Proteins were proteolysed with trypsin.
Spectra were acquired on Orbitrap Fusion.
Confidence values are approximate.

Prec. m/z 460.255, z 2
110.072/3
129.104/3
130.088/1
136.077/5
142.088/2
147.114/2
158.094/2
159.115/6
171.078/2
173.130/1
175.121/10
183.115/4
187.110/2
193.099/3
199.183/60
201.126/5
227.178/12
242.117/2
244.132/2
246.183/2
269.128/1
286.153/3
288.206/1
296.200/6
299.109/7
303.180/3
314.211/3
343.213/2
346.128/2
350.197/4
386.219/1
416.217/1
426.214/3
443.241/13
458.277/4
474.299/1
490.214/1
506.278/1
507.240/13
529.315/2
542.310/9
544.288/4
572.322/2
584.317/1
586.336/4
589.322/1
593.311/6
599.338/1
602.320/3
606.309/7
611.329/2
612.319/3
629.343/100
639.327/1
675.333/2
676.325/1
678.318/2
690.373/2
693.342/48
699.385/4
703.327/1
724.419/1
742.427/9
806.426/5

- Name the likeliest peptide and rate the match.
  IISVGM[Oxidation]QR (0.99)

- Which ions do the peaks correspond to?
  y1-NH3: 158.094
internal SV-CO: 159.115
internal IS-CO: 173.130
y1: 175.121
internal IS-H2O: 183.115
internal SV: 187.110
a2: 199.183
internal IS: 201.126
b2: 227.178
internal SVG: 244.132
y2-NH3: 286.153
b3-H2O: 296.200
y2: 303.180
b3: 314.211
y3-CH4SO: 386.219
y4-CH4SO: 443.241
y4-NH3: 490.214
y4: 507.240
y5-CH4SO: 542.310
y5: 606.309
y6-CH4SO: 629.343
y6-H2O: 675.333
y6: 693.342
y7-CH4SO: 742.427
y7: 806.426